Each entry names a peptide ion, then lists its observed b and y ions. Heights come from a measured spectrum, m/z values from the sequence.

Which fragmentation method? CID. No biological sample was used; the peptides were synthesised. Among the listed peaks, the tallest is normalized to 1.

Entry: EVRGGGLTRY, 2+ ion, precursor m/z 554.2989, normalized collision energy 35
- '182.081','0.02' <y1>
- '338.182','0.01' <y2>
- '385.219','0.04' <b3>
- '439.230','0.02' <y3>
- '440.243','0.03' <y8 2+>
- '463.762','0.27' <b9 2+>
- '489.778','1.00' <y9 2+>
- '609.336','0.01' <y5>
- '666.357','0.02' <y6>
- '669.368','0.04' <b7>
- '723.378','0.11' <y7>
- '770.416','0.03' <b8>
- '926.517','0.02' <b9>

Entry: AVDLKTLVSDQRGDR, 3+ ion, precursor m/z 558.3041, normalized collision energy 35
- '171.113','0.04' <b2>
- '175.119','0.12' <y1>
- '286.140','0.24' <b3>
- '290.146','0.01' <y2>
- '316.167','1.00' <y5 2+>
- '347.167','0.06' <y3>
- '371.229','0.08' <b7 2+>
- '373.681','0.02' <y6 2+>
- '399.224','0.06' <b4>
- '417.197','0.05' <y7 2+>
- '466.731','0.15' <y8 2+>
- '521.793','0.02' <b10 2+>
- '523.273','0.15' <y9 2+>
- '527.319','0.04' <b5>
- '573.797','0.71' <y10 2+>
- '628.366','0.08' <b6>
- '631.327','0.05' <y5>
- '637.844','0.46' <y11 2+>
- '694.386','0.28' <y12 2+>
- '741.451','0.05' <b7>
- '746.354','0.01' <y6>
- '749.897','0.19' <b14 2+>
- '751.900','0.86' <y13 2+>
- '801.434','0.03' <y14 2+>
- '840.519','0.05' <b8>
- '927.551','0.01' <b9>
- '1042.578','0.28' <b10>

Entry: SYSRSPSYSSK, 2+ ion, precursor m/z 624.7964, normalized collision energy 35
- '234.145','0.32' <y2>
- '251.103','0.09' <b2>
- '286.140','0.05' <y5 2+>
- '321.177','0.37' <y3>
- '334.666','0.01' <y6 2+>
- '338.135','0.01' <b3>
- '383.180','0.04' <b7 2+>
- '456.233','0.09' <y8 2+>
- '464.712','0.14' <b8 2+>
- '484.240','0.26' <y4>
- '494.236','0.21' <b4>
- '499.749','0.23' <y9 2+>
- '508.228','0.06' <b9 2+>
- '551.744','0.19' <b10 2+>
- '571.272','0.55' <y5>
- '581.268','0.33' <b5>
- '668.325','0.38' <y6>
- '678.321','0.15' <b6>
- '755.357','0.41' <y7>
- '765.353','0.60' <b7>
- '911.458','0.13' <y8>
- '928.416','1.00' <b8>
- '998.490','0.38' <y9>
- '1015.448','0.74' <b9>
- '1102.480','0.65' <b10>